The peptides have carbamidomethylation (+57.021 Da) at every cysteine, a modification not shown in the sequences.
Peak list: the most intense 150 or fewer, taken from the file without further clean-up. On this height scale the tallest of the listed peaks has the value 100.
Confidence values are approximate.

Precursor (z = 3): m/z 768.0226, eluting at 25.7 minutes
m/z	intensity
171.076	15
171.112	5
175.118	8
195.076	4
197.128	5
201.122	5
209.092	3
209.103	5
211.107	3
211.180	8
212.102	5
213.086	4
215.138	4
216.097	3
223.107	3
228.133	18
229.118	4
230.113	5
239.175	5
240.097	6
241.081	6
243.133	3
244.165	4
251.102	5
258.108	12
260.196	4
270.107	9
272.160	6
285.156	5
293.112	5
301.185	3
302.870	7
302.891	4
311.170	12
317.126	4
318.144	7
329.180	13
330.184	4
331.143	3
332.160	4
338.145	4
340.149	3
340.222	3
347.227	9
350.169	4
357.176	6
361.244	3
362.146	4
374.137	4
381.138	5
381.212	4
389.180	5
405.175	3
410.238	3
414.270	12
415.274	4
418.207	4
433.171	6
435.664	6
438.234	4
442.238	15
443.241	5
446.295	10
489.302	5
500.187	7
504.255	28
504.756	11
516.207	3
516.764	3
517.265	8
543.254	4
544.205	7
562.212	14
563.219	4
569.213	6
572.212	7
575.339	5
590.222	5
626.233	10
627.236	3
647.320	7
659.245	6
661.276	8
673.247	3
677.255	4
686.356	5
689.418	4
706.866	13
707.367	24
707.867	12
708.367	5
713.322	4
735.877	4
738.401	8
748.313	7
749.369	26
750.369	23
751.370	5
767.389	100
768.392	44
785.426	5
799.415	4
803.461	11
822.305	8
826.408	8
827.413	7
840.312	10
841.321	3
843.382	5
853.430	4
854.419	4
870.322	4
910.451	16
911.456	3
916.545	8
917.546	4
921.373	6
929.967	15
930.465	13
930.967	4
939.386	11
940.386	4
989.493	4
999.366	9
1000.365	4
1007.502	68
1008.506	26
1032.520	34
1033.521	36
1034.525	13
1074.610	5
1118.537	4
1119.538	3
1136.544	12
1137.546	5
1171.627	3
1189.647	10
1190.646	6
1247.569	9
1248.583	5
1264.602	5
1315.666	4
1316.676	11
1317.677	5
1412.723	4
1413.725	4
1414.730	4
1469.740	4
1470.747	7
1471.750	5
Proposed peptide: unidentified
Precursor neutral mass: 2301.046 Da

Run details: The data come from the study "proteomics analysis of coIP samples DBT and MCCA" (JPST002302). Sample origin: Mus musculus. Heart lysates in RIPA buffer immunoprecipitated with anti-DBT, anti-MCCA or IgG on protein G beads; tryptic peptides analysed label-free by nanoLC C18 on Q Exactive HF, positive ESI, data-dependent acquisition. Experimental condition: genotype: wild type; treatment: anti-MCCA antibody pull-down. Protease used: trypsin. The data were collected using HCD fragmentation.